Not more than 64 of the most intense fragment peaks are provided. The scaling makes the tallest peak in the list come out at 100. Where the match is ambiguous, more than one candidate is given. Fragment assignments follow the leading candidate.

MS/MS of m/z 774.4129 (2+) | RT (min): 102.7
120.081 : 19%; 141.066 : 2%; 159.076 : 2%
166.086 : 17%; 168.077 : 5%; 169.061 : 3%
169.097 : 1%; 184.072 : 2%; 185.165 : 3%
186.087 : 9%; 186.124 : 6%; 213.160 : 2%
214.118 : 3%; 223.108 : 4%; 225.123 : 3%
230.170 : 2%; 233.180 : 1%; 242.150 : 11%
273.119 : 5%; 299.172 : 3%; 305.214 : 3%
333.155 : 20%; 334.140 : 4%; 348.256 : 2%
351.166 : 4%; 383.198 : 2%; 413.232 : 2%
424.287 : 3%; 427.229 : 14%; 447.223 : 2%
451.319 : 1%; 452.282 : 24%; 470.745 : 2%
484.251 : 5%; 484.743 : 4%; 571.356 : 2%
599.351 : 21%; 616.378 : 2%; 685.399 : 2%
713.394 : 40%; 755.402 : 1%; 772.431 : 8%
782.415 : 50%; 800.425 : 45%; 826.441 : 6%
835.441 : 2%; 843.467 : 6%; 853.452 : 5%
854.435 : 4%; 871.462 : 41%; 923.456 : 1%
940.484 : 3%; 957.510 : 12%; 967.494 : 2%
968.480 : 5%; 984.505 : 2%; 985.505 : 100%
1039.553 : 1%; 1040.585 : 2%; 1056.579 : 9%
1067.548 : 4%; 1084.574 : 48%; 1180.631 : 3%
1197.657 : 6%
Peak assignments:
166.086 → y1+ +F
223.108 → y2+ +G
351.166 → y3+ +Q
452.282 → b1+ +(+304.21)-F
599.351 → b2+ +F
713.394 → b3+ +N
800.425 → b4+ +S
871.462 → b5+ +A
985.505 → b6+ +N
1084.574 → b7+ +V
1197.657 → b8+ +L
333.155 → y3-H2O+
334.140 → y3-NH3+
447.223 → y4-NH3+
782.415 → b4-H2O+
853.452 → b5-H2O+
854.435 → b5-NH3+
967.494 → b6-H2O+
968.480 → b6-NH3+
1067.548 → b7-NH3+
1180.631 → b8-NH3+
424.287 → a1+
571.356 → a2+
685.399 → a3+
772.431 → a4+
843.467 → a5+
957.510 → a6+
1056.579 → a7+
141.066 → int SA-H2O
159.076 → int SA
185.165 → int VL-CO
186.087 → int AN
186.124 → int NV-CO
213.160 → int VL
214.118 → int NV
242.150 → int LQ
273.119 → int NSA
299.172 → int LQG
120.081 → imm F
305.214 → whole tag
Top candidate: (+304.21)-FFNSANVLQGF (prob. 0.99)
Elemental formula: C67[13C]7H107N15[15N]2O19; Theoretical neutral mass: 1546.8105 Da; Error: +0.5 ppm; Matched intensity: 89%; Protein match: MAP kinase-activating death domain protein (Madd, O08873); Residues: 495-505; Species: Rattus norvegicus

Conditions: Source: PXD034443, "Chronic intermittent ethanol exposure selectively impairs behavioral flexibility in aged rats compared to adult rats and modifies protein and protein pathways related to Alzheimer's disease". Sample source (organism): Rattus norvegicus. Experimental condition: material: hippocampus; time: aged (70 weeks old at start); tmt mix: ethanol gavage and water gavage rats; fraction: 18. Digested with trypsin. Acquisition instrument: Q Exactive HF.